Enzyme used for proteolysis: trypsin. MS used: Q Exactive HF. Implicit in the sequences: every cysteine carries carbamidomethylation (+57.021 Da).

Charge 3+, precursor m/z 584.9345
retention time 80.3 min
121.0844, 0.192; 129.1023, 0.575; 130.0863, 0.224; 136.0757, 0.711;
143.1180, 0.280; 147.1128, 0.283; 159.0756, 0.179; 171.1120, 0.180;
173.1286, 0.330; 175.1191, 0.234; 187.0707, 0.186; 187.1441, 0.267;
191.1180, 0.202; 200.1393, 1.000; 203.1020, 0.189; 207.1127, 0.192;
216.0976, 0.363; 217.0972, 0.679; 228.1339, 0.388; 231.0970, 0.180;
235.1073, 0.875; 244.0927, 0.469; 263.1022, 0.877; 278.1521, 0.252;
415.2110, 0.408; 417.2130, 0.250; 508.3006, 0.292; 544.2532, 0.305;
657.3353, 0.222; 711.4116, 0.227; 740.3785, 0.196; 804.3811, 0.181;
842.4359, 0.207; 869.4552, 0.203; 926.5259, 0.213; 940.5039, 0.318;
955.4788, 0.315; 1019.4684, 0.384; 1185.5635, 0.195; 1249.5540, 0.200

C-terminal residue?
Lysine, K.

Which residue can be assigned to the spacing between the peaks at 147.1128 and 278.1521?
The residue mass of methionine (M) is 131.0405, which matches the gap of 131.0393.

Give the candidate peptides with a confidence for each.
{"FDAGLTESQM(ox)IEHMK": "secure"}

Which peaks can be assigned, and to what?
y1-H2O at 129.10 | y1-NH3 at 130.09 | y1 at 147.11 | a2 at 235.11 | internal DAG at 244.09 | b2 at 263.10 | y2 at 278.15 | y3 at 415.21 | y4 at 544.25 | y5 at 657.34 | y6-CH4SO at 740.38 | y8 at 1019.47 | y10 at 1249.55

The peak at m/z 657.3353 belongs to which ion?
The m/z 657.3353 peak is y5, meaning the last 5 residues (IEHMK), charge 1+.

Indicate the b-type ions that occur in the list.
b2.

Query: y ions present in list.
y1, y2, y3, y4, y5, y8 and y10.